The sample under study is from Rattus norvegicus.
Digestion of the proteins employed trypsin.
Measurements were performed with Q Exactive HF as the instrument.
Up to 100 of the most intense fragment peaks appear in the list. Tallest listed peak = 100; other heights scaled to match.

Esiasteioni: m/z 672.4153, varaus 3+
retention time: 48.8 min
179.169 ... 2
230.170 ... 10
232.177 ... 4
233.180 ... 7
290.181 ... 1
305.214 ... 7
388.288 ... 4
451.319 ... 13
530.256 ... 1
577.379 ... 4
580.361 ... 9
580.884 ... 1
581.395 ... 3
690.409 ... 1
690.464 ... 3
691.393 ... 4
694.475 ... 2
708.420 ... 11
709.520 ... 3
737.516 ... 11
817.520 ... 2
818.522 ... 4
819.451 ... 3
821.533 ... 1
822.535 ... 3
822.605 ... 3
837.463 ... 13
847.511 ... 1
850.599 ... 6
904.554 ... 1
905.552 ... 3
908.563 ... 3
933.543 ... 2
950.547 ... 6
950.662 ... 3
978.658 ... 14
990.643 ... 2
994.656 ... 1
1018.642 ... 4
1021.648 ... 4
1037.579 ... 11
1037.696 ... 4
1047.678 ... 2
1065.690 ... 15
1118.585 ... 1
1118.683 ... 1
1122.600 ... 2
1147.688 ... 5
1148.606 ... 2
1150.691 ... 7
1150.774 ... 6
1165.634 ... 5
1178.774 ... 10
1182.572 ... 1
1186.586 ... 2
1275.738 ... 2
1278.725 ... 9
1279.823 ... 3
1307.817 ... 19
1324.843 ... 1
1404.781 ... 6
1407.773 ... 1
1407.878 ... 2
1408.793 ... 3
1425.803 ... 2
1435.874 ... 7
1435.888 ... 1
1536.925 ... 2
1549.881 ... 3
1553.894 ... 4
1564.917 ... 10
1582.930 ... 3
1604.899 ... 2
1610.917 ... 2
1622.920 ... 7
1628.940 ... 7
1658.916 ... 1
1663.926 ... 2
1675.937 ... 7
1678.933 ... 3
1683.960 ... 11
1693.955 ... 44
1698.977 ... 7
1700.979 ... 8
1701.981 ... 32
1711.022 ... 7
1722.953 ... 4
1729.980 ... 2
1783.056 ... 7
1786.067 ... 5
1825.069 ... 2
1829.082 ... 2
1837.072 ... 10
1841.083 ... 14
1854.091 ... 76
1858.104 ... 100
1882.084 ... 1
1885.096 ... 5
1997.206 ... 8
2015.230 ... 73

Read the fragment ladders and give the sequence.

Charge 3+ and m/z 672.4153 put the neutral mass of the precursor at 2014.224 Da.

In the y series, reading runs from the C-terminus and begins at water plus a proton (19.018):
y1 451.319: +432.301 = K(+304.21)
y2 580.361: +129.042 = E
y3 708.420: +128.059 = Q
y4 837.463: +129.043 = E
y5 950.547: +113.084 = L/I
y6 1037.579: +87.032 = S
y7 1165.634: +128.055 = Q
y8 1278.725: +113.091 = L/I
Last y -> MH+ (whole peptide): 736.51 = K(+304.21) with the terminal +304.21

b series (read from the N-terminus; start 1.007, a proton):
b1 737.516: +736.509 = K(+304.21) with the terminal +304.21
b2 850.599: +113.083 = L/I
b3 978.658: +128.059 = Q
b4 1065.690: +87.032 = S
b5 1178.774: +113.084 = L/I
b6 1307.817: +129.043 = E
b7 1435.874: +128.057 = Q
b8 1564.917: +129.043 = E
Taking water and the last b ion from MH+ leaves 432.30 = K(+304.21)

[+304.2071]-K[+304.2071]LQSLEQEK[+304.2071] is the matched peptide, and its calculated mass is 2014.224 Da. These steps cannot tell L from I.

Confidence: very high
Peak identities: 451.319: y1+; 580.361: y2+; 708.420: y3+; 837.463: y4+; 950.547: y5+; 1037.579: y6+; 1165.634: y7+; 1278.725: y8+; 737.516: b1+; 850.599: b2+; 978.658: b3+; 1065.690: b4+; 1178.774: b5+; 1307.817: b6+; 1435.874: b7+; 1564.917: b8+; 690.409: y3-H2O+; 691.393: y3-NH3+; 819.451: y4-H2O+; 1148.606: y7-NH3+; 1047.678: b4-H2O+; 580.884: b5-H2O++; 709.520: a1+; 822.605: a2+; 950.662: a3+; 1037.696: a4+; 1150.774: a5+; 1279.823: a6+; 1407.878: a7+; 1536.925: a8+; 2015.230: parent+; 305.214: intact tag